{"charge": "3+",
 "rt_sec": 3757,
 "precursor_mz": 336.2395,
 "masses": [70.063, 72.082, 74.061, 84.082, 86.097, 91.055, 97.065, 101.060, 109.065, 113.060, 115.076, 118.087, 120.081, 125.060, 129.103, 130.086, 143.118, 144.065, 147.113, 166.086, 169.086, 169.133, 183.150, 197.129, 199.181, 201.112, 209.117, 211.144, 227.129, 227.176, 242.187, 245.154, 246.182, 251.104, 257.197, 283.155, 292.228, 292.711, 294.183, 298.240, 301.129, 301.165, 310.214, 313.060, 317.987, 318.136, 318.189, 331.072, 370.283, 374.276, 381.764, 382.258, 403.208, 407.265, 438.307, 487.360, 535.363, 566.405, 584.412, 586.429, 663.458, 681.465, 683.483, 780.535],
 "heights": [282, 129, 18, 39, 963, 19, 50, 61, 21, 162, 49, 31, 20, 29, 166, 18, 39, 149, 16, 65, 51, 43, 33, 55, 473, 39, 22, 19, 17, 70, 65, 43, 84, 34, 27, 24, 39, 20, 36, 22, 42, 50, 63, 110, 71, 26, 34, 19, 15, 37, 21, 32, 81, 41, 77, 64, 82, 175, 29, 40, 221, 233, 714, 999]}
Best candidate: LLPPVLKKV - firm, 99%
Modifications: none | Molecular formula: C50H91N11O10 | Theoretical neutral mass: 1005.6950 Da | Mass error: +1.6 ppm | Intensity explained: 68% | Backbone bonds with an ion: 7 of 8 | Taxon: Homo sapiens | Precursor neutral mass: 1005.697 Da | Residues the ladder does not order: none
Ion assignments: 118.087: y(1), 246.182: y(2), 374.276: y(3), 487.360: y(4), 586.429: y(5), 683.483: y(6), 780.535: y(7), 227.176: b(2), 382.258: y(7)-NH3²⁺, 199.181: a(2), 169.133: int(PV-CO), 183.150: int(LP-CO), 197.129: int(PV), 211.144: int(LP), 242.187: int(LK), 257.197: int(KK), 294.183: int(PPV), 310.214: int(PVL), 370.283: int(LKK), 407.265: int(LPPV), 438.307: int(PVLK), 535.363: int(PPVLK), 566.405: int(PVLKK), 663.458: int(PPVLKK), 72.082: imm(V), 84.082: imm(K-NH3), 86.097: imm(L/I)

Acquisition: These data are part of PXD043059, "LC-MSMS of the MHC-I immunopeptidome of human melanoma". Sample organism: Homo sapiens. Experimental condition: extract: MHC class I immunoprecipitated peptides. Data were acquired on peptides that had not been treated with a protease. The data come from orbitrap.